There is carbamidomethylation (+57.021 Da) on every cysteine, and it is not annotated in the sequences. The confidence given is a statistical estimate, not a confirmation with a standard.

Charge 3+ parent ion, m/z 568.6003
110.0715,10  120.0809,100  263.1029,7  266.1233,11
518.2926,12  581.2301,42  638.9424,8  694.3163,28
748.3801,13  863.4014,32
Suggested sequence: HQEGEIFDTEK[+114.0429]EK, probability 95% or HQEGEIFDTEKEK[+114.0429], probability 5%
Too few site-determining ions to place the modification firmly.
Modifications: a diglycine remnant of ubiquitin on K11
Chemical formula: C72H110N20O28
Precursor error: -0.5 ppm
Source protein: Large ribosomal subunit protein eL6 (RPL6, Q02878)
Species: Homo sapiens
Precursor neutral mass: 1702.779 Da
Fragment ions for the first candidate: 518.2926 = y3, 748.3801 = y5, 863.4014 = y6, 266.1233 = b2, 581.2301 = b5, 694.3163 = b6, 263.1029 = int FD, 110.0715 = Imm-H, 120.0809 = Imm-F

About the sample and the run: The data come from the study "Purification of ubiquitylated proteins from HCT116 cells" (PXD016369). The sample was taken from Homo sapiens. The study asks which proteins become ubiquitylated when human colon carcinoma cells are exposed to hyperosmotic stress. HCT116 cells were treated with 0.2 M sucrose for 0, 15 or 30 min in two biological replicate experiments, and di-Gly (ubiquitin remnant) peptides were profiled label-free. Sample details: strain: HCT116; material: cells; health: colon carcinoma; treatment: untreated; dose: 0 M; time: 0 min; extract: di-Gly peptide enrichment of TUBE-captured ubiquitylated proteins. The digestion used trypsin. The spectra were recorded on Q Exactive.